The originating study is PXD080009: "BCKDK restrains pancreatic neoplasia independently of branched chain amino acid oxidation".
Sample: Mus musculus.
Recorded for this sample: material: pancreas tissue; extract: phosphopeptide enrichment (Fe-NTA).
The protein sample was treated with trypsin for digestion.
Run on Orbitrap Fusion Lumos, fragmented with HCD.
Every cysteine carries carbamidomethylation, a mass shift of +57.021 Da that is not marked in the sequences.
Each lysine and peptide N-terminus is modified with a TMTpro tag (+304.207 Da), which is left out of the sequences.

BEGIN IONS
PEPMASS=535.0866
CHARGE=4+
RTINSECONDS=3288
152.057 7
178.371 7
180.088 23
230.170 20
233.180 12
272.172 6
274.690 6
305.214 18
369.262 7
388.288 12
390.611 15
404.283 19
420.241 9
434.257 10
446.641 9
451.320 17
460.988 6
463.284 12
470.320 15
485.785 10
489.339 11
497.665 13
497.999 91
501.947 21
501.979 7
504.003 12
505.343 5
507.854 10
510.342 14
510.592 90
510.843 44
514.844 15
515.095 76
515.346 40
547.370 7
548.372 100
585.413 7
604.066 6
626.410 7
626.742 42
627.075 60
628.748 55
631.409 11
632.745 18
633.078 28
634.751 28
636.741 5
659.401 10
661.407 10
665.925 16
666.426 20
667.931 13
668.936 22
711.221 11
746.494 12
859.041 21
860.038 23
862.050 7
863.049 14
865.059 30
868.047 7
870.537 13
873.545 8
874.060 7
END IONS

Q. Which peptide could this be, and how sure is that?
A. KKPAAT[+79.9663]PK
Match confidence: 99%

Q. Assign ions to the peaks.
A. 548.372 -> y2 | 510.592 -> precursor-H3PO4++++ | 510.843 -> precursor-H3PO4++++ iso1 | 305.214 -> cleaved tag | 451.320 -> y1 | 470.320 -> b5+++ | 390.611 -> b2+++ | 870.537 -> y6-H3PO4 | 746.494 -> b6-H3PO4++ | 631.409 -> y3-H3PO4 | 446.641 -> b4+++ | 369.262 -> b1++ | 585.413 -> b2++ | 274.690 -> y2++

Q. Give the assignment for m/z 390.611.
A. The peak at m/z 390.611 is the ion b2+++, which here means the first 2 residues (KK), charge 3+.

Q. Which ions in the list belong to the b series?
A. b1, b2, b4 and b5.

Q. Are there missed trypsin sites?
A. 1 altogether: after K1.